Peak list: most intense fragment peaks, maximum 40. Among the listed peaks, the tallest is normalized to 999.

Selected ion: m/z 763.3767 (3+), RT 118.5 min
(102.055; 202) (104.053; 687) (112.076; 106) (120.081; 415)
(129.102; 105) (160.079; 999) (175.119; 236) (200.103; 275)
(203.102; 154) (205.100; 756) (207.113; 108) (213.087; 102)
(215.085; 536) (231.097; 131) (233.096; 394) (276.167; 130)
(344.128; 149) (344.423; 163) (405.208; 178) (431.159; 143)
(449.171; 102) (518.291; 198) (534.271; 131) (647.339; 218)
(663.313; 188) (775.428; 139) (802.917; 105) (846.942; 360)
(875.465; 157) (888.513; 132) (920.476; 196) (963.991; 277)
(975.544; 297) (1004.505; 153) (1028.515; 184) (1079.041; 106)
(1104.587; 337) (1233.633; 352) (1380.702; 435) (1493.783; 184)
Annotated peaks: [(175.119, "y1 +R"), (276.167, "y2 +T"), (405.208, "y3 +E"), (518.291, "y4 +I"), (647.339, "y5 +E"), (775.428, "y6 +K"), (888.513, "y7 +L"), (975.544, "y8 +S"), (1104.587, "y9 +E"), (1233.633, "y10 +E"), (1380.702, "y11 +F"), (1493.783, "y12 +L"), (846.942, "y14++ +AQ"), (920.476, "y15++ +F"), (963.991, "y16++ +S"), (1028.515, "y17++ +E"), (1079.041, "y18++ +T"), (233.096, "b2 +MT"), (449.171, "b4 +ES"), (802.917, "y13-NH3++"), (215.085, "b2-H2O"), (344.128, "b3-H2O"), (431.159, "b4-H2O"), (205.100, "a2"), (200.103, "internal-AQ"), (203.102, "internal-TE-CO"), (213.087, "internal-TE-H2O"), (231.097, "internal-TE"), (102.055, "imm(E)"), (104.053, "imm(M)"), (120.081, "imm(F)")]
Best hit: MTESFAQLFEESLKEIETR
Est. probability: 0.99
Formula: C100H158N24O35S; Theoretical neutral mass: 2287.1042 Da; Precursor error: +1.8 ppm; Intensity explained: 79%; Bond coverage: 17 of 18; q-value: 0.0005; Protein match: Small ribosomal subunit protein bS1 (rpsA, P0AG69)

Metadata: The sample: material: cell-free expression reaction (PURE system); time: 16 h at 37 °C; extract: tryptic digest. The enzyme used for digestion was trypsin. Data acquired on Q Exactive.